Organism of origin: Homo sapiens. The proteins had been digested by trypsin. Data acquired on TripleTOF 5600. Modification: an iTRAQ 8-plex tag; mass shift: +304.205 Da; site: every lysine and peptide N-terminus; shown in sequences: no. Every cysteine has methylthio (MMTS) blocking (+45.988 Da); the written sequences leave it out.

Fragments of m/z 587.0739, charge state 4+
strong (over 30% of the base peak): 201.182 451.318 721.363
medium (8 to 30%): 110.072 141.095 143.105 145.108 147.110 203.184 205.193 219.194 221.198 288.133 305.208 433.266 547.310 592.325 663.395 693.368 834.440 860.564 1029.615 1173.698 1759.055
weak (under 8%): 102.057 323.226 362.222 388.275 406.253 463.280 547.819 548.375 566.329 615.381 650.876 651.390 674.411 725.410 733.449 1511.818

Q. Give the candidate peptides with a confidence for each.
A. {"TGEEIFGTIGM(+15.99)RPNAK": "very high, 99%"}

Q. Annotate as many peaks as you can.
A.
406.253 → b1+
451.318 → y1+
463.280 → b2+
547.310 → y7++
592.325 → b3+
693.368 → a4+
721.363 → b4+
733.449 → y4+
834.440 → b5+
1511.818 → y11+